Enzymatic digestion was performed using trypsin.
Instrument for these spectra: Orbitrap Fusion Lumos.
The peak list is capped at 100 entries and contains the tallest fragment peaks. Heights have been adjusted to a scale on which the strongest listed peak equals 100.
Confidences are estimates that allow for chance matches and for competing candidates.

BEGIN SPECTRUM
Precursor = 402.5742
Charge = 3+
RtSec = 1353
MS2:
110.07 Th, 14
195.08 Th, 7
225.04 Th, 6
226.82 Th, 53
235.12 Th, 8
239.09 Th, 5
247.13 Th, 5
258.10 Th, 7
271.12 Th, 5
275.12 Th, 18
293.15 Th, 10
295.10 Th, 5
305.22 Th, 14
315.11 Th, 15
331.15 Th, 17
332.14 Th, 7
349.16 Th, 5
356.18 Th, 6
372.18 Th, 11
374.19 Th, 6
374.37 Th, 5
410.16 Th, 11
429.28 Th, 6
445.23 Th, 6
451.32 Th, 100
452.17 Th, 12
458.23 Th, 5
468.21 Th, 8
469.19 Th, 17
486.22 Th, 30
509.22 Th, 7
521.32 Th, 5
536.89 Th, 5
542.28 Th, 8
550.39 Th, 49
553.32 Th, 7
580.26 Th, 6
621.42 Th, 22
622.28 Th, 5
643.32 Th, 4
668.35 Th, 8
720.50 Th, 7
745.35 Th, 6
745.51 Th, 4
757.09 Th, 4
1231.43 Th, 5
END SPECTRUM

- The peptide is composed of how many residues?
  Length: 8 residues.

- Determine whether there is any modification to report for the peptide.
  Yes, the peptide bears a TMTpro tag on K8.

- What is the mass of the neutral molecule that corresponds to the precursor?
  The value is 1204.701 Da, the product of (m/z − 1.00728) and 3.

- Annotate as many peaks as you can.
  m/z 451.32: y1 +K[+304.2071]
m/z 550.39: y2 +V
m/z 621.42: y3 +A
m/z 720.50: y4 +V
m/z 429.28: y5++ +H
m/z 349.16: b3 +NPH
m/z 486.22: b4 +H
m/z 293.15: b5++ +V
m/z 195.08: b2-NH3
m/z 331.15: b3-H2O
m/z 332.14: b3-NH3
m/z 468.21: b4-H2O
m/z 469.19: b4-NH3
m/z 458.23: a4
m/z 235.12: int(PH)
m/z 247.13: int(HH-CO)
m/z 275.12: int(HH)
m/z 372.18: int(PHH)
m/z 374.19: int(HHV)
m/z 445.23: int(HHVA)
m/z 542.28: int(PHHVA)
m/z 110.07: Imm-H
m/z 305.22: intact tag

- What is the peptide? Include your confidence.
  NPHHVAVK[+304.2071]
How sure: confident